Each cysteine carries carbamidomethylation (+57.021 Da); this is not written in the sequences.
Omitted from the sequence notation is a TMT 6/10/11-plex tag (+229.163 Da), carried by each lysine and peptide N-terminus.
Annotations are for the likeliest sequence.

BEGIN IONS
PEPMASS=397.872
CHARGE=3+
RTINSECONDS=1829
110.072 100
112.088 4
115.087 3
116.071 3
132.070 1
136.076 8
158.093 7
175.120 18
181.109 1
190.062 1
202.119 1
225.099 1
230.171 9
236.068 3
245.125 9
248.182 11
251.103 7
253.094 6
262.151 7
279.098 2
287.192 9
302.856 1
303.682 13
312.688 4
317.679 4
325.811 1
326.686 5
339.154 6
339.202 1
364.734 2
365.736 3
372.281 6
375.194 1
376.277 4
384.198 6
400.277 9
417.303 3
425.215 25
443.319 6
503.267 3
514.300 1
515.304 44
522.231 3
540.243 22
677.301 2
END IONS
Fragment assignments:
y_1: 175.120
y_2: 262.151
y_3: 425.215
y_4: 540.243
y_5: 677.301
y_5^2: 339.154
b_1: 287.192
b_2: 400.277
b_3: 515.304
b_4^2: 326.686
b_5^2: 384.198
y_1-NH3: 158.093
y_2-NH3: 245.125
y_4-H2O: 522.231
b_4-H2O^2: 317.679
b_5-H2O^2: 375.194
a_2: 372.281
int DH-CO: 225.099
int YS: 251.103
int DH: 253.094
int DY: 279.098
imm. H: 110.072
imm. R-NH3: 112.088
imm. Y: 136.076
intact tag: 230.171
Assignment: GLDHDYSR (99%)
Modifications: only the fixed ones; Chemical formula: C48[13C]4H79N14[15N]O17; Bond coverage: 7 of 7

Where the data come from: Origin (species): Mus musculus. Experimental condition: material: pancreatic islets; extract: acyl-RAC palmitoylated protein enrichment. Enzyme used for proteolysis: trypsin. Acquisition was done on Q Exactive HF.